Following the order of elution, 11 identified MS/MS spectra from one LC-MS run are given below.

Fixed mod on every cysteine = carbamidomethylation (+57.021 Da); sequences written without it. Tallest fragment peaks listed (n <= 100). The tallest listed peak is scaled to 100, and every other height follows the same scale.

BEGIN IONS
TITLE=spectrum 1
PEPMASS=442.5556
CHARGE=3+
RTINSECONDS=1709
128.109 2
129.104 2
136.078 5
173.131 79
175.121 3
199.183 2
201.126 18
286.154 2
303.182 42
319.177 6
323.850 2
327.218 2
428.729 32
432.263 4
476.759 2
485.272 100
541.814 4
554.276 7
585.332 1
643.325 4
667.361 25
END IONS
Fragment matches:
| m/z | ion |
|---|---|
| 175.12 | y1+ |
| 319.18 | y3+ |
| 432.26 | y4+ |
| 136.08 | Imm-Y |
Call: EKETQDYISGR
Est. probability: 0.90
Next best: none

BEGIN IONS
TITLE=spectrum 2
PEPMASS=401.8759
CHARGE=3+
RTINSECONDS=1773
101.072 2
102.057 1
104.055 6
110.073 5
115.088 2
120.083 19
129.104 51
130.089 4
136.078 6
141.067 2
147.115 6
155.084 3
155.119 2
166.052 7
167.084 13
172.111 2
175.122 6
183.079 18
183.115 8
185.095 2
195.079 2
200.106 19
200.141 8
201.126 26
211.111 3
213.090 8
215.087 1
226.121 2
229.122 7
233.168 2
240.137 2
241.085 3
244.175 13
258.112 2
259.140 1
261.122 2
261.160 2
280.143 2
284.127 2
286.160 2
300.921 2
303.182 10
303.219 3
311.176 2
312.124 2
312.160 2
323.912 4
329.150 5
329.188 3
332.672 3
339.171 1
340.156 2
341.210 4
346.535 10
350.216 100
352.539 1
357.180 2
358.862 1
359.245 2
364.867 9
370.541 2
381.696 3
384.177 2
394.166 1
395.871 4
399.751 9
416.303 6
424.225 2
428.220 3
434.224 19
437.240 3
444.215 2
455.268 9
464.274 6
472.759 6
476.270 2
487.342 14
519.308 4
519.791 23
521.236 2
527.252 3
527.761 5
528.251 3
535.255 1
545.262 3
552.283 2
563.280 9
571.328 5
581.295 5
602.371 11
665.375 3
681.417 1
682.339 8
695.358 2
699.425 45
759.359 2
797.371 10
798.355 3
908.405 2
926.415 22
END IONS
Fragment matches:
| m/z | ion |
|---|---|
| 147.12 | y1+ |
| 261.16 | y2+ |
| 424.23 | y3+ |
| 552.28 | y4+ |
| 665.38 | y5+ |
| 437.24 | y7++ |
| 472.76 | y8++ |
| 129.10 | y1-H2O+ |
| 130.09 | y1-NH3+ |
| 535.26 | y4-NH3+ |
| 384.18 | b4-H2O+ |
| 521.24 | b5-H2O+ |
| 261.12 | b5-H2O++ |
| 381.70 | b7-H2O++ |
| 101.07 | a1+ |
| 395.87 | parent-H2O+++ |
| 104.06 | Imm-M |
| 110.07 | Imm-H |
| 136.08 | Imm-Y |
Call: QMAAHLQYNK
Est. probability: 0.90
Next best: none

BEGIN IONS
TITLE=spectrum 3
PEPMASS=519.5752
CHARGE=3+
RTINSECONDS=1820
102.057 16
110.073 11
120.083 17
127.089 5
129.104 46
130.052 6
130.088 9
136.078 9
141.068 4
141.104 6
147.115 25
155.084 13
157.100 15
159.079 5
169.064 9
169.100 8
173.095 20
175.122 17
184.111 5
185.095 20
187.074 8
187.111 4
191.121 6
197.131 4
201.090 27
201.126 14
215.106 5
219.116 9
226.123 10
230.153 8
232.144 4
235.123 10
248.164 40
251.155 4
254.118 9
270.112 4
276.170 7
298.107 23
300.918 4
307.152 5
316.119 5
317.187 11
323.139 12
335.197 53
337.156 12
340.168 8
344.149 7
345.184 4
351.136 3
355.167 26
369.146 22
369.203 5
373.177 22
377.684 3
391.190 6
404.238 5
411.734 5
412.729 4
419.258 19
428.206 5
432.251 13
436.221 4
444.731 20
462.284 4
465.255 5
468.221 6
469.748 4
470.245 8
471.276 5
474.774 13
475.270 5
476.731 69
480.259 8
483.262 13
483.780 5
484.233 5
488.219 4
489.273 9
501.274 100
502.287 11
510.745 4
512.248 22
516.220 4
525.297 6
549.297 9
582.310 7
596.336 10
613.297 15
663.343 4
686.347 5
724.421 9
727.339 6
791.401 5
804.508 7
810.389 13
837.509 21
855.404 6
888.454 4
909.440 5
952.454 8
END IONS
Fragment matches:
| m/z | ion |
|---|---|
| 175.12 | y1+ |
| 232.14 | y2+ |
| 369.20 | y3+ |
| 613.30 | y5+ |
| 307.15 | y5++ |
| 727.34 | y6+ |
| 855.40 | y8+ |
| 428.21 | y8++ |
| 952.45 | y9+ |
| 476.73 | y9++ |
| 512.25 | y10++ |
| 187.07 | b2+ |
| 316.12 | b3+ |
| 549.30 | y5-CH4SO+ |
| 663.34 | y6-CH4SO+ |
| 791.40 | y8-CH4SO+ |
| 888.45 | y9-CH4SO+ |
| 444.73 | y9-CH4SO++ |
| 468.22 | y9-NH3++ |
| 169.06 | b2-H2O+ |
| 298.11 | b3-H2O+ |
| 369.15 | b4-H2O+ |
| 516.22 | b5-H2O+ |
| 102.06 | a1+ |
| 159.08 | a2+ |
| 226.12 | int APG |
| 340.17 | int PGAN |
| 110.07 | Imm-H |
| 120.08 | Imm-F |
Call: EGEAFAPGANPM(+15.99)HGR
Est. probability: 0.99
Next best: none

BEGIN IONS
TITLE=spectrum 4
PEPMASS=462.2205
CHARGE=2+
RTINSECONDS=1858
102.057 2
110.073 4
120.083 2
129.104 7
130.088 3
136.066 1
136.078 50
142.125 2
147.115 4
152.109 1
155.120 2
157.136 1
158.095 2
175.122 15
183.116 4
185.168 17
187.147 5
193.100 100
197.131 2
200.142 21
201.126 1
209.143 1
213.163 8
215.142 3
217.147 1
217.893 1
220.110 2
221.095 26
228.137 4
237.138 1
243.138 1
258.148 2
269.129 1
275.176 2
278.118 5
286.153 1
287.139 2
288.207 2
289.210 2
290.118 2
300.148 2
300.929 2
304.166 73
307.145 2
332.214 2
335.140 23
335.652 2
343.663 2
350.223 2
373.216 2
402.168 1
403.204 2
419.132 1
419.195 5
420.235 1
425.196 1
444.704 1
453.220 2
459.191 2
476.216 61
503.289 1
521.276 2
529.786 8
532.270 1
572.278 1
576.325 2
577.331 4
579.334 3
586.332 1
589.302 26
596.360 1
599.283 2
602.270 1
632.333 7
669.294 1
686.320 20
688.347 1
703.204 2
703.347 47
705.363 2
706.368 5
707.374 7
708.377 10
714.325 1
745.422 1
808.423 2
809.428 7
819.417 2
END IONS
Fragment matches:
| m/z | ion |
|---|---|
| 175.12 | y1+ |
| 304.17 | y2+ |
| 419.20 | y3+ |
| 476.22 | y4+ |
| 589.30 | y5+ |
| 703.35 | y6+ |
| 221.10 | b2+ |
| 335.14 | b3+ |
| 158.10 | y1-NH3+ |
| 286.15 | y2-H2O+ |
| 287.14 | y2-NH3+ |
| 402.17 | y3-NH3+ |
| 459.19 | y4-NH3+ |
| 572.28 | y5-NH3+ |
| 686.32 | y6-NH3+ |
| 343.66 | y6-NH3++ |
| 425.20 | y7-NH3++ |
| 602.27 | b6-H2O+ |
| 193.10 | a2+ |
| 307.15 | a3+ |
| 453.22 | parent-H2O++ |
| 200.14 | int NI-CO |
| 228.14 | int NI |
| 278.12 | int YN |
| 102.06 | Imm-E |
| 136.08 | Imm-Y |
Call: GYNIGDER
Est. probability: 0.99
Next best: none

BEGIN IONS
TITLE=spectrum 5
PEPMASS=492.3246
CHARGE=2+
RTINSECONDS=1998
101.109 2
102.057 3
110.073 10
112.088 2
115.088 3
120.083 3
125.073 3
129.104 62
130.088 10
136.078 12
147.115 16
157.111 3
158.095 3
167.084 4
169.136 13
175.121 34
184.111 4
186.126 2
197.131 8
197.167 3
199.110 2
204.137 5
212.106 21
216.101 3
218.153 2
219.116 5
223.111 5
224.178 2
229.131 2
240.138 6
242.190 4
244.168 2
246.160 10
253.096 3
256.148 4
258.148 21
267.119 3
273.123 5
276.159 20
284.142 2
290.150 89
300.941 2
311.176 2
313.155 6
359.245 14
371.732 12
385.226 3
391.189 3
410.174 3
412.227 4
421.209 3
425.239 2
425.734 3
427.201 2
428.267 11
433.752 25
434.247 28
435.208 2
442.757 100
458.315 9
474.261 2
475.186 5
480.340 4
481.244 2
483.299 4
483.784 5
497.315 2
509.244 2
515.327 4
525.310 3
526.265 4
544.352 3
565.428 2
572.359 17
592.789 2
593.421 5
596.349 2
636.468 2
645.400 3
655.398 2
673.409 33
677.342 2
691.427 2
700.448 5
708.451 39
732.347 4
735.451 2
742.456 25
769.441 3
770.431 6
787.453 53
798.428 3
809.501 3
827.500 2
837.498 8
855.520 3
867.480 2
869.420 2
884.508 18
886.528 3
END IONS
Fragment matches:
| m/z | ion |
|---|---|
| 147.12 | y1+ |
| 218.15 | y2+ |
| 544.35 | y6+ |
| 645.40 | y7+ |
| 742.46 | y8+ |
| 371.73 | y8++ |
| 242.19 | b2+ |
| 129.10 | y1-H2O+ |
| 130.09 | y1-NH3+ |
| 224.18 | b2-H2O+ |
| 101.11 | a1+ |
Call: KIPTAAALAK
Est. probability: 0.90
Next best: none
Likely also present: VPNTNVIAR/2 at m/z 492.29, with y1+ 175.12, b2+ 197.13, y2+ 246.16, b3+ 311.18, y3+ 359.25, b4+ 412.23, y4+ 458.32, b5+ 526.27, y5+ 572.36, y6+ 673.41, y7+ 787.45, y8+ 884.51

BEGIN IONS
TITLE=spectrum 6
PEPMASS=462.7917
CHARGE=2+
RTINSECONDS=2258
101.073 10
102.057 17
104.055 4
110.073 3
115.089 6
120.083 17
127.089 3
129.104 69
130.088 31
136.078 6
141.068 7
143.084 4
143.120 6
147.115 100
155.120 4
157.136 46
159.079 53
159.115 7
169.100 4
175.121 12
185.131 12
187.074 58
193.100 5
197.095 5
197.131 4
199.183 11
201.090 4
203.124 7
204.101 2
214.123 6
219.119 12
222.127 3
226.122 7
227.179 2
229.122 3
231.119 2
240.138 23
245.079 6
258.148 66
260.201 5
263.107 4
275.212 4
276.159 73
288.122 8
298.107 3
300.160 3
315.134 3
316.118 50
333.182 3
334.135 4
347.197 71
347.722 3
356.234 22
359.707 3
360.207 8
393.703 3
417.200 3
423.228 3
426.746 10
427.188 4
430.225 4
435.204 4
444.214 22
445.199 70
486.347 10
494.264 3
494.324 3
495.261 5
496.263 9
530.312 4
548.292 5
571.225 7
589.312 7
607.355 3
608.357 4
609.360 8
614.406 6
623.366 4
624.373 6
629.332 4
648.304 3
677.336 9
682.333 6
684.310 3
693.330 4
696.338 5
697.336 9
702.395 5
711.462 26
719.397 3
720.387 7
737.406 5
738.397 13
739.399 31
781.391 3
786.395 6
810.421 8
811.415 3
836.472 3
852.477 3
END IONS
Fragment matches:
| m/z | ion |
|---|---|
| 175.12 | y1+ |
| 486.35 | y4+ |
| 614.41 | y5+ |
| 711.46 | y6+ |
| 356.23 | y6++ |
| 214.12 | b2+ |
| 347.72 | y6-NH3++ |
| 197.10 | b2-NH3+ |
| 101.07 | Imm-Q |
Call: VNPQLVVR
Est. probability: 0.90
Next best: none
Likely also present: DAQIAFEK/2 at m/z 461.24, with y1+ 147.12, b2+ 187.07, y2+ 276.16, b3+ 315.13, y3+ 423.23, y4+ 494.26, y5+ 607.36

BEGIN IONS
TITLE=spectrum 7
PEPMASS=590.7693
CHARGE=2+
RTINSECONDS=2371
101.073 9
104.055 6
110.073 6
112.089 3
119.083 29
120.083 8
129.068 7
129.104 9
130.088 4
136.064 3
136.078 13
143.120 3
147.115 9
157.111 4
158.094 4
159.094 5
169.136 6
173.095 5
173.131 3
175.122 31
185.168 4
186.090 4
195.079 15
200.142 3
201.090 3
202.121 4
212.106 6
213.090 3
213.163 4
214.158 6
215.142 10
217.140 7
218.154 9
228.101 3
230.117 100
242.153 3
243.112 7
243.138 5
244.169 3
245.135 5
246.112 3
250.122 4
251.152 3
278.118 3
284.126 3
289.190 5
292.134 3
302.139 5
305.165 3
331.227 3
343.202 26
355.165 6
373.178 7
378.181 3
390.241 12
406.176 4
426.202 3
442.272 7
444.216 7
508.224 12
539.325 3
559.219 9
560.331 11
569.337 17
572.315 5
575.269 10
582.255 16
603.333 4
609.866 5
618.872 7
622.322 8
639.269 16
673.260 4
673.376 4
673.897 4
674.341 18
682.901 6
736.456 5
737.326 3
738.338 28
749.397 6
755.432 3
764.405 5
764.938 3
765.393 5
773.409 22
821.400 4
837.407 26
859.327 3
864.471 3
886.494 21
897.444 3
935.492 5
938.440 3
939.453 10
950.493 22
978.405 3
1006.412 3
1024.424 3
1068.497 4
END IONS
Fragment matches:
| m/z | ion |
|---|---|
| 175.12 | y1+ |
| 622.32 | y4+ |
| 1024.42 | y8+ |
| 559.22 | b5+ |
| 673.26 | b6+ |
| 859.33 | b7+ |
| 1006.41 | b8+ |
| 157.11 | y1-H2O+ |
| 158.09 | y1-NH3+ |
| 305.17 | y2-NH3+ |
| 582.26 | parent-NH3++ |
| 112.09 | Imm-R-NH3 |
| 120.08 | Imm-F |
| 159.09 | Imm-W |
Call: RDGDDNWFR
Est. probability: 0.90
Next best: none

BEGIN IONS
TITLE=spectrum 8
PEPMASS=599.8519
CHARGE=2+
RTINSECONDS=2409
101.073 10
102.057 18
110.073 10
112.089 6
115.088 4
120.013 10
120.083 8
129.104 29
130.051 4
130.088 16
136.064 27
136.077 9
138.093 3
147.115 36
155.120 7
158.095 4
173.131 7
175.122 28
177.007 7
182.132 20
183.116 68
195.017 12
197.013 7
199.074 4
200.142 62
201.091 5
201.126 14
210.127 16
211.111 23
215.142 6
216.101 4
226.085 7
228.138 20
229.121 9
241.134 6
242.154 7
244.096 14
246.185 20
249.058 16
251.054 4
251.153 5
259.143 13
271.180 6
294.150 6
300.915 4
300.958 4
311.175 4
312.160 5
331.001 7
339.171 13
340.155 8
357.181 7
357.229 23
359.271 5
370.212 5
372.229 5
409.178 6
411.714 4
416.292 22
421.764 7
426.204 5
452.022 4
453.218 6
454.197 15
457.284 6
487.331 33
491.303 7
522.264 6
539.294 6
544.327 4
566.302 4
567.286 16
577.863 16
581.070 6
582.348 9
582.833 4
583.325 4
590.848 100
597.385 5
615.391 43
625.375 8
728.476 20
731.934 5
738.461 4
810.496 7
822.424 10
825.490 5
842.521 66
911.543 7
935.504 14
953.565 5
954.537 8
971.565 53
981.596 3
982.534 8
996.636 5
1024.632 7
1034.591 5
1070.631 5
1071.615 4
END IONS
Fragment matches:
| m/z | ion |
|---|---|
| 147.12 | y1+ |
| 246.19 | y2+ |
| 359.27 | y3+ |
| 416.29 | y4+ |
| 487.33 | y5+ |
| 615.39 | y6+ |
| 728.48 | y7+ |
| 842.52 | y8+ |
| 421.76 | y8++ |
| 971.57 | y9+ |
| 1070.63 | y10+ |
| 228.14 | b2+ |
| 357.18 | b3+ |
| 129.10 | y1-H2O+ |
| 130.09 | y1-NH3+ |
| 825.49 | y8-NH3+ |
| 954.54 | y9-NH3+ |
| 210.13 | b2-H2O+ |
| 211.11 | b2-NH3+ |
| 339.17 | b3-H2O+ |
| 340.16 | b3-NH3+ |
| 453.22 | b4-H2O+ |
| 454.20 | b4-NH3+ |
| 566.30 | b5-H2O+ |
| 567.29 | b5-NH3+ |
| 822.42 | b8-H2O+ |
| 935.50 | b9-H2O+ |
| 101.07 | a1+ |
| 200.14 | a2+ |
| 590.85 | parent-H2O++ |
| 201.13 | int VE-CO |
| 216.10 | int EN-CO |
| 226.09 | int EN-H2O |
| 229.12 | int VE |
| 242.15 | int IQ |
| 244.10 | int EN |
| 370.21 | int IQAG |
| 102.06 | Imm-E |
Call: QVENIQAGLVK
Est. probability: 0.99
Next best: none

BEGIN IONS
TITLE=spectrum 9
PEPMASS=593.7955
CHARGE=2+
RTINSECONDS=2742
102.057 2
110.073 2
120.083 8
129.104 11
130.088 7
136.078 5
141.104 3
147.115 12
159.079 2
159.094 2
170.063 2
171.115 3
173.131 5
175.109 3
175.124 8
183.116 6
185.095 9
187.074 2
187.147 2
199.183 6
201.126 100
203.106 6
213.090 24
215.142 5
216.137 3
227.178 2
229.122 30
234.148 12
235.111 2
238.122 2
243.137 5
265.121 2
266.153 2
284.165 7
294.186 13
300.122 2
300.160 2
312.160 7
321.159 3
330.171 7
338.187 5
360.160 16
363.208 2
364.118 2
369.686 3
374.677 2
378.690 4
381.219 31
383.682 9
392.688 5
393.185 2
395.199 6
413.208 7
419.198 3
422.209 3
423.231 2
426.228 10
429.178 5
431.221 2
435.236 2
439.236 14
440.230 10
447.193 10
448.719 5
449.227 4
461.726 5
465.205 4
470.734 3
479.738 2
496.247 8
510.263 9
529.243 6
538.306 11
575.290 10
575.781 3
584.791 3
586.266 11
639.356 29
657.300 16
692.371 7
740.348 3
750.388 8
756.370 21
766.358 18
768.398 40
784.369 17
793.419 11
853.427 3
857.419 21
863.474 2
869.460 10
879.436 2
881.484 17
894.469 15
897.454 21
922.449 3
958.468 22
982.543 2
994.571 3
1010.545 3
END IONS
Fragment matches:
| m/z | ion |
|---|---|
| 147.12 | y1+ |
| 294.19 | y2+ |
| 423.23 | y3+ |
| 510.26 | y4+ |
| 657.30 | y5+ |
| 756.37 | y6+ |
| 378.69 | y6++ |
| 857.42 | y7+ |
| 958.47 | y8+ |
| 479.74 | y8++ |
| 229.12 | b2+ |
| 330.17 | b3+ |
| 431.22 | b4+ |
| 129.10 | y1-H2O+ |
| 130.09 | y1-NH3+ |
| 692.37 | y6-CH4SO+ |
| 369.69 | y6-H2O++ |
| 793.42 | y7-CH4SO+ |
| 894.47 | y8-CH4SO+ |
| 470.73 | y8-H2O++ |
| 312.16 | b3-H2O+ |
| 413.21 | b4-H2O+ |
| 201.13 | a2+ |
| 584.79 | parent-H2O++ |
| 102.06 | Imm-E |
| 120.08 | Imm-F |
Call: DLTTVM(+15.99)SEFK
Est. probability: 0.99
Next best: none
Likely also present: ARDGEGPTLIETVTYR/3 at m/z 593.32, with y2+ 338.19, y3+ 439.24, b5+ 529.24, y4+ 538.31, b6+ 586.27, y5+ 639.36, y6+ 768.40, b8+ 784.37, y7+ 881.48, b9+ 897.45, y8+ 994.57, b10+ 1010.55

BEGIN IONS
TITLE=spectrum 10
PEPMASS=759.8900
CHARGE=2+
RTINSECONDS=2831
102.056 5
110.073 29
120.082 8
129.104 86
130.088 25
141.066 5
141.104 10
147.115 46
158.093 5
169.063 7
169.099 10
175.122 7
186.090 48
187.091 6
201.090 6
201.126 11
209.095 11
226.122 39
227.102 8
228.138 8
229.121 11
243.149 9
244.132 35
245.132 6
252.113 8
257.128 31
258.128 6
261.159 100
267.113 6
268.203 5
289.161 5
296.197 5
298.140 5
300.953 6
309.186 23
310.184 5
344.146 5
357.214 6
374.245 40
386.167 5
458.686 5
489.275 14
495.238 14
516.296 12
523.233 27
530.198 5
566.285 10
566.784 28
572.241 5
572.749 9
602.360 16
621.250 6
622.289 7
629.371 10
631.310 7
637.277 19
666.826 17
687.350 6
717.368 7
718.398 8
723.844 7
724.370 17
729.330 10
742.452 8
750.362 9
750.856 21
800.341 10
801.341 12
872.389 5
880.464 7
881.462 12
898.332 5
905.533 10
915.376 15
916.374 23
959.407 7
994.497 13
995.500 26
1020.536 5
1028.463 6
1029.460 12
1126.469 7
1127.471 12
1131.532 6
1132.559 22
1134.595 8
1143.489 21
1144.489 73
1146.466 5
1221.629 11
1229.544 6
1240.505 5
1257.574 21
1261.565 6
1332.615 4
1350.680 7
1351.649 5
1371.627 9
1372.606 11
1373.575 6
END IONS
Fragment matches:
| m/z | ion |
|---|---|
| 175.12 | y1+ |
| 289.16 | y2+ |
| 516.30 | y4+ |
| 629.37 | y5+ |
| 742.45 | y6+ |
| 905.53 | y7+ |
| 1020.54 | y8+ |
| 1134.60 | y9+ |
| 1221.63 | y10+ |
| 1350.68 | y11+ |
| 724.37 | y12++ |
| 169.10 | b2+ |
| 298.14 | b3+ |
| 158.09 | y1-NH3+ |
| 666.83 | y11-H2O++ |
| 872.39 | b8-H2O+ |
| 141.10 | a2+ |
| 102.06 | Imm-E |
Call: APESNDYLLNINR
Est. probability: 0.90
Next best: none

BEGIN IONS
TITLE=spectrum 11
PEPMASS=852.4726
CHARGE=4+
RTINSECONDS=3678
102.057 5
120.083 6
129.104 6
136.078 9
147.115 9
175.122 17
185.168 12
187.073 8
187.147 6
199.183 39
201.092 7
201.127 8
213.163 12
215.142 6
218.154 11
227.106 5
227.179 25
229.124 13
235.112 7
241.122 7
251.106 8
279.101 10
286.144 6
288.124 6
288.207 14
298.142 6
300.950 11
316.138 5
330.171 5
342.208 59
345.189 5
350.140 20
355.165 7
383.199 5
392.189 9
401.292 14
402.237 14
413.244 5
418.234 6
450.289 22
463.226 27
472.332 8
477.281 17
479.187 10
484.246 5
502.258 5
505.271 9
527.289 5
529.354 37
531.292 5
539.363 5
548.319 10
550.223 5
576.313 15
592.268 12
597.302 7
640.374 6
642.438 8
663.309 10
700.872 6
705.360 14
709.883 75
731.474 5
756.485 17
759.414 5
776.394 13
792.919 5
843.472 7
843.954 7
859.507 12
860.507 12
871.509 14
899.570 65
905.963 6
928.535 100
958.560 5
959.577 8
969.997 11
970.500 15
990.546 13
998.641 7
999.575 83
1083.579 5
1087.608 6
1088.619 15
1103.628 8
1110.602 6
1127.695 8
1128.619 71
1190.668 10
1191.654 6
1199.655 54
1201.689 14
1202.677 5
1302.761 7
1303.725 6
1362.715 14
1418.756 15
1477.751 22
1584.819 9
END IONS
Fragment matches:
| m/z | ion |
|---|---|
| 147.12 | y1+ |
| 187.15 | y3++ |
| 731.47 | y7+ |
| 899.57 | y9+ |
| 450.29 | y9++ |
| 998.64 | y10+ |
| 1127.70 | y11+ |
| 213.16 | b2+ |
| 539.36 | b5+ |
| 1584.82 | b14+ |
| 792.92 | b14++ |
| 905.96 | b16++ |
| 970.00 | b18++ |
| 129.10 | y1-H2O+ |
| 185.17 | a2+ |
| 102.06 | Imm-E |
| 120.08 | Imm-F |
| 136.08 | Imm-Y |
| 970.50 | b18++ iso1 |
Call: LVLNVGYSHPVEFEPEAGIEVEVPAATSVIIK
Est. probability: 0.90
Next best: none
Likely also present: ITDATLEVSQLIEAAK/2 at m/z 851.48, with b2+ 215.14, y2+ 218.15, b3+ 330.17, y4+ 418.23, b5+ 502.26, y8+ 859.51

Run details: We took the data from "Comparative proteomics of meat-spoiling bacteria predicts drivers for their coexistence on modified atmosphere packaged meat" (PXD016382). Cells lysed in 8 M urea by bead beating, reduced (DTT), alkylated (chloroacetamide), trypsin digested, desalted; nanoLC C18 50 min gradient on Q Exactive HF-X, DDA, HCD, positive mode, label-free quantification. For digestion, trypsin was used. The measurements used Q Exactive HF-X as the mass spectrometer and HCD for fragmentation.